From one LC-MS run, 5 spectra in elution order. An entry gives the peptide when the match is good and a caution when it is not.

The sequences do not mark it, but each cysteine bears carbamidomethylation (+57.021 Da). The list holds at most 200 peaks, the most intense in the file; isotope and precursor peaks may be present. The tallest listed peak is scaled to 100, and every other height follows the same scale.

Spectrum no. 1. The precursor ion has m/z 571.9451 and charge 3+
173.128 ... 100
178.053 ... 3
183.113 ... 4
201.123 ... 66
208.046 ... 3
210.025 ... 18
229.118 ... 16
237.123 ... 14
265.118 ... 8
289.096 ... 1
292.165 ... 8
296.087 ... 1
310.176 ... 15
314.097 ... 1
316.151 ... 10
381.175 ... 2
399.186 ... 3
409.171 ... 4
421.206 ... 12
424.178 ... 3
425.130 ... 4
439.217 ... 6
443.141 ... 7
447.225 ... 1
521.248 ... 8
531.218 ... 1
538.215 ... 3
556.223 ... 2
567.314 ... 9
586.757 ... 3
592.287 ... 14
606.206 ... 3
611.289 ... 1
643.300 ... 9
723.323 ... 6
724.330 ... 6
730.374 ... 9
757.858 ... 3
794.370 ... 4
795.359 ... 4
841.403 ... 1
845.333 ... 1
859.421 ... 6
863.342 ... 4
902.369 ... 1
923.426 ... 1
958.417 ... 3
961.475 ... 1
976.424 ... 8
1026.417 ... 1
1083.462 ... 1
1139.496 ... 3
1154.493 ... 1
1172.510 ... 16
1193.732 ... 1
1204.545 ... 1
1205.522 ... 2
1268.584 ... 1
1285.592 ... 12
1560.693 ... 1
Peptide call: SIDLLD(-h2o)DTEYKEYK (confidence 40%); SIDLLDD(-h2o)TEYKEYK (confidence 35%); SIDLLDDT(-h2o)EYKEYK (confidence 10%)
Same sequence; the site is what is uncertain.
Peak assignments (best match): a2 at 173.128, b2 at 201.123, y9 at 1172.510, internal-ID at 229.118, y2 at 310.176, y10 at 1285.592, y3-H2O at 421.206, b3 at 316.151, y5 at 730.374, y4 at 567.314, y10²⁺ at 643.300, y2-H2O at 292.165, internal-D(-h2o)DTE at 443.141, y3 at 439.217, y6 at 859.421, b2-H2O at 183.113, y9²⁺ at 586.757, internal-D(-h2o)DT at 314.097, y9-H2O at 1154.493, internal-D(-h2o)DT-H2O at 296.087, y6-H2O at 841.403

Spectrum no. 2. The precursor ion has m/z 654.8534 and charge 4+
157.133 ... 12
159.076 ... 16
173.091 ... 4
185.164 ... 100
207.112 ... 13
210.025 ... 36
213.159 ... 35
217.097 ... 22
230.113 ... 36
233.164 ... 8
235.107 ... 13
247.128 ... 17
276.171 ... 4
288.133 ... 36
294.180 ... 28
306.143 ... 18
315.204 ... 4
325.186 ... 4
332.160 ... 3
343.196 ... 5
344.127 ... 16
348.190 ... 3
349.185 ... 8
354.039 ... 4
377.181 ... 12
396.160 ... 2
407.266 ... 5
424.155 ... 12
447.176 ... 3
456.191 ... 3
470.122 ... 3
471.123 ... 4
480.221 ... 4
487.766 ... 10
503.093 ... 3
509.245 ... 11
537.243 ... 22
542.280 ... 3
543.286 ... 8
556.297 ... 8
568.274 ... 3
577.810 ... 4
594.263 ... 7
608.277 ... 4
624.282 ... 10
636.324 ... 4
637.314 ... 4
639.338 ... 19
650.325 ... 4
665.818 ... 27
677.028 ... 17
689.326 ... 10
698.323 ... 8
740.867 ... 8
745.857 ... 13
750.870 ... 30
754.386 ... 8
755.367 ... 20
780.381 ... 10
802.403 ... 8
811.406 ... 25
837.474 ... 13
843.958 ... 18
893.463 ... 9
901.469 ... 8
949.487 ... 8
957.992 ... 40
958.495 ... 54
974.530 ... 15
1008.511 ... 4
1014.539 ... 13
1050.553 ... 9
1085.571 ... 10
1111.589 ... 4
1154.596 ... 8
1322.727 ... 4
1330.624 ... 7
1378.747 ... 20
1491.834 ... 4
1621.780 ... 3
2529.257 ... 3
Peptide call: VIFSAALGGN(deam)GHIGPIHHDTTLIFK (confidence 70%)
Peak assignments: a2 at 185.164, y18²⁺ 13C at 958.495, y18²⁺ at 957.992, internal-SAA at 230.113, internal-FSA-H2O at 288.133, b2 at 213.159, y2 at 294.180, y12 at 1378.747, b14-H2O²⁺ at 639.338, internal-FSA at 306.143, y8 at 974.530, y7 at 837.474, y19²⁺ at 1014.539, internal-FSAA at 377.181, y21²⁺ at 1085.571, y8²⁺ at 487.766, y9²⁺ at 556.297, y18-NH3²⁺ at 949.487, internal-SAAL at 343.196, y3 at 407.266, y9 at 1111.589, y2-H2O at 276.171, y13 at 1491.834, internal-IFS at 348.190

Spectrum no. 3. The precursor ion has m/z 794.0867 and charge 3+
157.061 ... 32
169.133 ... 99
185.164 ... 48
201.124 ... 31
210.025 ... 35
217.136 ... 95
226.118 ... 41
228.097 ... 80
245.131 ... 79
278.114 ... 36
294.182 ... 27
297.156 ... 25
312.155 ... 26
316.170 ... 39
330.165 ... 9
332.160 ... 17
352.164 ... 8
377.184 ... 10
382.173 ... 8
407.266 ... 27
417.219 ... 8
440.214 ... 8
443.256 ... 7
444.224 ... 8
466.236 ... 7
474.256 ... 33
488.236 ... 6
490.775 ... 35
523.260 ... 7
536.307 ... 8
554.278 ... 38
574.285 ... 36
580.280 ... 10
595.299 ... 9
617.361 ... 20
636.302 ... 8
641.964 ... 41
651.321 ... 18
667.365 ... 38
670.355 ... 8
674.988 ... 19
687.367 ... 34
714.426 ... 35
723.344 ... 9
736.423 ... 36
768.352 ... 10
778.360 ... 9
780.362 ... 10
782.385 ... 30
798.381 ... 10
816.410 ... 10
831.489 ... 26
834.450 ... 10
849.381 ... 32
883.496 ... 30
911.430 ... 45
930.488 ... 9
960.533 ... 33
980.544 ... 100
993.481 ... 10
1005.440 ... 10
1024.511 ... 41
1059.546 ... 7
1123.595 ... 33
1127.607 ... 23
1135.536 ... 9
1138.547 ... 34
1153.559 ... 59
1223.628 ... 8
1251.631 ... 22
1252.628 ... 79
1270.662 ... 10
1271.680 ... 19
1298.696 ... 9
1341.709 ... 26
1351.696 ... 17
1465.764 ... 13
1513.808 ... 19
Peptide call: SSALELAGHSQGLFPFSLELFK selected as M+2 (confidence 90%)
Theoretical neutral mass: 2377.2318 Da
Share of listed intensity explained: 32%
Order not shown by the fragments: S1-E5, L6-G12, S17-L18, F21-K22
Peak assignments: y8 at 980.544, b3-H2O at 228.097, b13 13C at 1252.628, y6 at 736.423, internal-PFSLE at 574.285, y8²⁺ at 490.775, internal-PFSLEL at 687.367, b12 at 1138.547, b2-H2O at 157.061, y7 at 883.496, y3 at 407.266, y2 at 294.182, internal-SLE-H2O at 312.155, y9 at 1127.607, b13 at 1251.631, internal-PFS at 332.160, internal-SLE at 330.165, a13 at 1223.628, y4 at 536.307, b5 at 488.236

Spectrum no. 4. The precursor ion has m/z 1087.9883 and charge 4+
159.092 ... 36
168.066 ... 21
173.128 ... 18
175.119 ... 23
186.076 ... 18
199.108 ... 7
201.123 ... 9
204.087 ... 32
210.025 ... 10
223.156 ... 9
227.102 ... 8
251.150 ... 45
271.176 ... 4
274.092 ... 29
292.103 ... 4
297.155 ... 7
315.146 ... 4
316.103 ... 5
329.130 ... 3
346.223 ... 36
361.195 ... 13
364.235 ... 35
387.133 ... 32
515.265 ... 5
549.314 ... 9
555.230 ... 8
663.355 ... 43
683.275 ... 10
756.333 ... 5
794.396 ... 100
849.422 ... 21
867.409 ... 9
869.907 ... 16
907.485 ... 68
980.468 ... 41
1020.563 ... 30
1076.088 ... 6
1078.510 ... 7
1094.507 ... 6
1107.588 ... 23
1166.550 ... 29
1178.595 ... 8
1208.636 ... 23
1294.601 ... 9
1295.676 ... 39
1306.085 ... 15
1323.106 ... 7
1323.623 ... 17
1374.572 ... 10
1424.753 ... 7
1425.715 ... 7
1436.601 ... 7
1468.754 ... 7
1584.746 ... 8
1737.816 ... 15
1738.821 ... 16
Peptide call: HLIPDSWMWQDTNLPECPAQDNN(deam)CESTSLIMNNFLR selected as M+1 (confidence 25%); HLIPDSWMWQDTNLPECPAQDNNCESTSLIMNNFLR selected as M+2 (confidence 25%); HLIPDSWMWQDTNLPECPAQDN(deam)NCESTSLIMNNFLR selected as M+1 (confidence 20%); HLIPDSWMWQDTN(deam)LPECPAQDNNCESTSLIMNNFLR selected as M+1 (confidence 5%)
Either deamidation, or the instrument picked a heavier isotope.
Peak assignments (best match): y6 at 794.396, y7 at 907.485, b2 at 251.150, b6 at 663.355, b8 at 980.468, y11 at 1295.676, b3-H2O at 346.223, immonium W at 159.092, b3 at 364.235, internal-PEC at 387.133, y8 at 1020.563, b9 at 1166.550, y10 at 1208.636, y9 at 1107.588, y1 at 175.119, b7 at 849.422, internal-SL-CO at 173.128, b14 13C at 1738.821, b14 at 1737.816, y22²⁺ at 1306.085, y4 at 549.314, a2 at 223.156, b10 at 1294.601, internal-SL at 201.123, y13 at 1584.746, internal-PE at 227.102, internal-PE-CO at 199.108, internal-PAQ at 297.155, y2-NH3 at 271.176, internal-WQ at 315.146, internal-CPA at 329.130

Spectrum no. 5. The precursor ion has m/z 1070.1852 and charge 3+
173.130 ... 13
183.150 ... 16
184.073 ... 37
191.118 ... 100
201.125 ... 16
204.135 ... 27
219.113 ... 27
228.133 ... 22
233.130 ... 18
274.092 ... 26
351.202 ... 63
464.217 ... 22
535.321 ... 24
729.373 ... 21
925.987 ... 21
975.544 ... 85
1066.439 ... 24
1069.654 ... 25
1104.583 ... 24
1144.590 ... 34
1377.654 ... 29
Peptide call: AFGYNM(ox)DIWEIGIEGKDFEPTIEALFGK selected as M+2 (confidence 75%); AFGYNMDIW(ox)EIGIEGKDFEPTIEALFGK selected as M+2 (confidence 10%); AFGYN(deam)M(ox)DIWEIGIEGKDFEPTIEALFGK selected as M+1 (confidence 5%)
Peak assignments (best match): a2 at 191.118, y9 at 975.544, y3 at 351.202, y2 at 204.135, b2 at 219.113, y5 at 535.321, y10 at 1104.583, y17²⁺ at 925.987

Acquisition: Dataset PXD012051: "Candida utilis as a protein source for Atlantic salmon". The biological material was derived from Salmo salar. Recorded for this sample: material: blood plasma. Protein cleavage by trypsin. The experiment used Q Exactive as its mass spectrometer.